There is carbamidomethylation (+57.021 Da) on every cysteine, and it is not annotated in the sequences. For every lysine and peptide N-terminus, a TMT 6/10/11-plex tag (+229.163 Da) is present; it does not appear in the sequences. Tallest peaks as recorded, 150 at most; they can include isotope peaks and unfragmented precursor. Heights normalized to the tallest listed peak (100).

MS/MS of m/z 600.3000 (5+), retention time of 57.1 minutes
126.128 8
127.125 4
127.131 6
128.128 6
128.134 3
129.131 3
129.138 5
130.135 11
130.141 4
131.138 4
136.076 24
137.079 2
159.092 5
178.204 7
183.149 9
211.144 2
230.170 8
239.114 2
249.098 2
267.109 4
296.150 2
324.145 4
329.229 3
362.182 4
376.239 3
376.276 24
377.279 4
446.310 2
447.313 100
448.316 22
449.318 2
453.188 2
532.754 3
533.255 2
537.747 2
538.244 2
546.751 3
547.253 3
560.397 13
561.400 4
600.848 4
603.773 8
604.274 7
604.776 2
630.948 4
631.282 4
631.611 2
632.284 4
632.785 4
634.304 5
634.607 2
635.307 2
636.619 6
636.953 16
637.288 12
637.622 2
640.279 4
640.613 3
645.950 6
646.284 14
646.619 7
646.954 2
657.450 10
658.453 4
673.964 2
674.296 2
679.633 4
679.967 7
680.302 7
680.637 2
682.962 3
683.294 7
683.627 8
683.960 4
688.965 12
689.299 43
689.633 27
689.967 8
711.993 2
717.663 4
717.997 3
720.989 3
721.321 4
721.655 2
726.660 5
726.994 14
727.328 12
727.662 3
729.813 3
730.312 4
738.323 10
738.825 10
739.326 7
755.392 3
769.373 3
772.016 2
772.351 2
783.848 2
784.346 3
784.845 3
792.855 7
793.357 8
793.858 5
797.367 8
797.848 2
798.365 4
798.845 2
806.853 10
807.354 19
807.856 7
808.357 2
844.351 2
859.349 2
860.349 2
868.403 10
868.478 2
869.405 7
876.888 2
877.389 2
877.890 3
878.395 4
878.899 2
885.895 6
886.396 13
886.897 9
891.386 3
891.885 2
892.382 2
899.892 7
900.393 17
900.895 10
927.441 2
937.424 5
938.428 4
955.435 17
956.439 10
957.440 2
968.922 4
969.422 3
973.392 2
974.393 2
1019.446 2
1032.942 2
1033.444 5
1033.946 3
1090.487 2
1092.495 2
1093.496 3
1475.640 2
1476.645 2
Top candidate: EW(diox)GYASHNGPDHWHELYPIAK (0.90)
Modified residues: dioxidation on W2; Monoisotopic mass: 2996.4611 Da; Precursor error: +0.8 ppm; Bonds covered: 17 of 20; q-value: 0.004; Protein match: Carbonic anhydrase 3 (Ca3, P16015)
Marked peaks: y2+ at 447.313; y1+ at 376.276; immonium Y at 136.076; y2+ iso1 at 448.316; b12++ iso1 at 807.354; b6+ at 955.435; y3+ at 560.397; b15+++ at 688.965; tag reporter at 130.135; y4+ at 657.450; b12++ at 806.853; b11++ at 738.323; b11++ iso1 at 738.825; b5+ at 868.403; b6+ iso1 at 956.439; int(PI-CO) at 183.149; b4+ at 797.367; whole tag at 230.170; tag reporter at 126.128; b8++ at 603.773; b12++ iso2 at 807.856; b13++ at 899.892; b8++ iso1 at 604.274; b11++ iso2 at 739.326; b5+ iso1 at 869.405; tag reporter at 128.128; b14+++ at 645.950; tag reporter at 127.131; b3+ at 634.304; b15++ iso1 at 1033.444; b16+++ at 726.660; b6-H2O+ at 937.424; tag reporter at 129.138; immonium W at 159.092; y1+ iso1 at 377.279; y3+ iso1 at 561.400; b9++ iso1 at 632.785; b9++ at 632.284; tag reporter at 131.138; y4+ iso1 at 658.453; b6-H2O+ iso1 at 938.428; b4+ iso1 at 798.365; tag reporter at 127.125; int(HE) at 267.109; b11-NH3++ iso1 at 730.312; tag reporter at 130.141; int(HW) at 324.145; y4++ at 329.229; b7++ iso1 at 547.253; b15++ iso2 at 1033.946; tag reporter at 129.131; b7++ at 546.751; b13-NH3++ at 891.386; tag reporter at 128.134; b11-NH3++ at 729.813; a4+ at 769.373; b7+ iso1 at 1093.496; immonium Y iso1 at 137.079; b13-NH3++ iso1 at 891.885; b3+ iso1 at 635.307; b7-H2O++ at 537.747; int(HE-H2O) at 249.098; b6+ iso2 at 957.440; y2+ iso2 at 449.318; b12-H2O++ at 797.848; b15++ at 1032.942; b7+ at 1092.495; int(HW-CO) at 296.150; b8++ iso2 at 604.776; int(WHE) at 453.188; b12++ iso3 at 808.357; int(PI) at 211.144; a6+ at 927.441; b7-H2O++ iso1 at 538.244; b11+ iso1 at 1476.645; b13-NH3++ iso2 at 892.382; int(HE-CO) at 239.114; b11+ at 1475.640

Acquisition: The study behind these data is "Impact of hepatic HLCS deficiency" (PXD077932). Taxon: Mus musculus. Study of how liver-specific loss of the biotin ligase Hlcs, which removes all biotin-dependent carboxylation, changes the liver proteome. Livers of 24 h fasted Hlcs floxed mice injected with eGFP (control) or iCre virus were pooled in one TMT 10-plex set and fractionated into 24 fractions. Sample details: run type: fraction series; material: liver; genotype: Hlcs floxed; time: 24 h fasted; tmt mix: eGFP-injected control and iCre-injected Hlcs liver knockout; fraction: 5. The peptides result from digestion with trypsin. Fragmentation: HCD; instrument: Orbitrap Fusion Lumos.